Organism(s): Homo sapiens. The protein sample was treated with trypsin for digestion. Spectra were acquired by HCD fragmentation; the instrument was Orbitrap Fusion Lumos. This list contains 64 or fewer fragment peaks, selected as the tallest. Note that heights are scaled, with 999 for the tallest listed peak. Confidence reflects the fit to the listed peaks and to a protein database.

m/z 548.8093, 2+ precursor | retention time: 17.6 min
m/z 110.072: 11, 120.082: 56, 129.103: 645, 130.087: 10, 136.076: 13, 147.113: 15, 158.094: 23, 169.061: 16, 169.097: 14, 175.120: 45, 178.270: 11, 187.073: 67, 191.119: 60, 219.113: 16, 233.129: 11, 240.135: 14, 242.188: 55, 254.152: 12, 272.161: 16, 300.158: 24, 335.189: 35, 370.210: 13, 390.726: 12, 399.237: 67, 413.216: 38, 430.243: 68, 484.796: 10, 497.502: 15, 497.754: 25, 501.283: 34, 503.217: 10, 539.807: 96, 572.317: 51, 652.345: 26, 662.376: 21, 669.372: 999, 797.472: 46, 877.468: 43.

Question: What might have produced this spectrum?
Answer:
1. EGLKPAAPSAR (99%)

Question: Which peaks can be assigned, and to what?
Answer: y1-NH3 (158.094), b2-H2O (169.061), PA internal (169.097), y1 (175.120), b2 (187.073), PAA internal (240.135), LK internal (242.188), b5-H2O²⁺ (254.152), a3 (272.161), b3 (300.158), y7²⁺ (335.189), y8-NH3²⁺ (390.726), y8²⁺ (399.237), y4-NH3 (413.216), y4 (430.243), y5 (501.283), parent-H2O²⁺ (539.807), y6 (572.317), y7-NH3 (652.345), y7 (669.372), y8 (797.472)